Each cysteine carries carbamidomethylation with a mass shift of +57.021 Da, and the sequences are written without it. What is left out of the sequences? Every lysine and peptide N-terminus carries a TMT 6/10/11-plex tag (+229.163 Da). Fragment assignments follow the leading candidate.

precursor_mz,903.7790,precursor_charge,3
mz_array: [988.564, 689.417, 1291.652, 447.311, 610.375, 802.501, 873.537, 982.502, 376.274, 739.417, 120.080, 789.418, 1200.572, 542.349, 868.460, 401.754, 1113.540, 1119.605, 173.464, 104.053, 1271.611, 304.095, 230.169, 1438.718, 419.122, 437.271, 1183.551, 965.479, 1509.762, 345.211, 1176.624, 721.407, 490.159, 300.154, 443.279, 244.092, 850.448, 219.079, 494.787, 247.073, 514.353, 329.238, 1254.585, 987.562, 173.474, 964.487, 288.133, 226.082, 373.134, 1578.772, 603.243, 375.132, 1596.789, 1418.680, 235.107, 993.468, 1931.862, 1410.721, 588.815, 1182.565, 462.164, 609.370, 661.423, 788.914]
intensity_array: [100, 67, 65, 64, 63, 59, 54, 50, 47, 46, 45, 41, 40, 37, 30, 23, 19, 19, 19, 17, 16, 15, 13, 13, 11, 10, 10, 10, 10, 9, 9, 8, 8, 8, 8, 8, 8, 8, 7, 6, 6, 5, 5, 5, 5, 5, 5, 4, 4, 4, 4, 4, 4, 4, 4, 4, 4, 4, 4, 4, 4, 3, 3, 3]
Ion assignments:
104.053 imm(M)
120.080 imm(F)
219.079 int(SM)
226.082 int(NE-H2O)
230.169 tag ion
235.107 int(YA)
244.092 int(NE)
247.073 int(DM)
300.154 int(LAD)
304.095 int(DMG)
329.238 b1
373.134 int(NEE)
375.132 int(MNE)
376.274 y1
419.122 int(DMGD)
443.279 b2
447.311 y2
462.164 int(SMNE)
514.353 a3
542.349 b3
610.375 y3
661.423 a4
689.417 b4
721.407 y4-H2O
739.417 y4
802.501 b5
850.448 y5-H2O
868.460 y5
873.537 b6
964.487 y6-H2O
965.479 y6-NH3
982.502 y6
988.564 b7
1113.540 y7
1119.605 b8
1176.624 b9
1182.565 y8-H2O
1183.551 y8-NH3
1200.572 y8
1254.585 y9-NH3
1271.611 y9
1291.652 b10
1410.721 a11
1418.680 y10
1438.718 b11
1509.762 b12
1578.772 b13-H2O
1596.789 b13
Candidates, best first:
* VNVFLADMGDFASMNEEYAK 99%
Mods: only the fixed ones
Explained intensity: 87%
Protein match: Uncharacterized protein (CTHT_0059590, G0SET0)
Residues whose order the peaks leave open: none

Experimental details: Taxon: Thermochaetoides thermophila. The study asks how the thermophilic fungus Chaetomium thermophilum adapts to high temperature. Mycelia grown for 3 days at the minimum, optimum and maximum growth temperatures (30, 50 and 55 °C) were compared by TMT-labelled quantitative proteomics and HILIC-enriched N-glycoproteomics. Experimental condition: strain: CGMCC 3.17990; material: mycelium; medium: CCM medium; time: 3 days growth; temperature: 30, 50 and 55 °C mixed in one TMT set; fraction: 1. The enzyme used for digestion was trypsin. Instrument = Q Exactive Plus; fragmentation = HCD.